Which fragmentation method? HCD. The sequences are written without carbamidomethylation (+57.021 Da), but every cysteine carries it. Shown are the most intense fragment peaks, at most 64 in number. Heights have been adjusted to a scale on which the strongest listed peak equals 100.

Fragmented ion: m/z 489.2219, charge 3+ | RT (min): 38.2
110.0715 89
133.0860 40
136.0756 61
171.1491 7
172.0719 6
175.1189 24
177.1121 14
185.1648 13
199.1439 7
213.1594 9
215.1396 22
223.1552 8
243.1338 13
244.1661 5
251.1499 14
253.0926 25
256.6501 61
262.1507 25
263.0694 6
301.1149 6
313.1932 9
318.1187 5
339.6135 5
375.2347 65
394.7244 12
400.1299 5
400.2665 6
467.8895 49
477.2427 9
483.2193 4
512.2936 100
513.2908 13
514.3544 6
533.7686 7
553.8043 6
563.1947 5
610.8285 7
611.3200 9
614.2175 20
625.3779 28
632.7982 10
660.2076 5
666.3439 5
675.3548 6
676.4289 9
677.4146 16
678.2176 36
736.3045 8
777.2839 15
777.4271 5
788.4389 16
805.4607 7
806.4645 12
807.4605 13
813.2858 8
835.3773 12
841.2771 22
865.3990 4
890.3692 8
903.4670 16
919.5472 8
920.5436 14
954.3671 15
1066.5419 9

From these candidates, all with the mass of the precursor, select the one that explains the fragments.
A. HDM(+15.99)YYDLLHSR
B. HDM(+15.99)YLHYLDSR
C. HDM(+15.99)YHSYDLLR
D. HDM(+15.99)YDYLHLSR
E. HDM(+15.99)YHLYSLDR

HDM(+15.99)YDYLHLSR, option D.

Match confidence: 0.99
Peaks accounted for: {"H immonium": 110.07, "Y immonium": 136.08, "y1+": 175.12, "internal LH-CO": 223.16, "internal LH": 251.15, "b2+": 253.09, "y4++": 256.65, "y2+": 262.15, "internal DM(+15.99)": 263.07, "y5++": 313.19, "b5++": 339.61, "y3+": 375.23, "y6++": 394.72, "b3+": 400.13, "prec-CH4SO+++": 467.89, "prec-H2O+++": 483.22, "y4+": 512.29, "y8++": 533.77, "b4+": 563.19, "b5-CH4SO+": 614.22, "y5+": 625.38, "b5-H2O+": 660.21, "b5+": 678.22, "b6-CH4SO+": 777.28, "y6+": 788.44, "a6+": 813.29, "b6+": 841.28, "b7-CH4SO+": 890.37, "y7+": 903.47, "b7+": 954.37}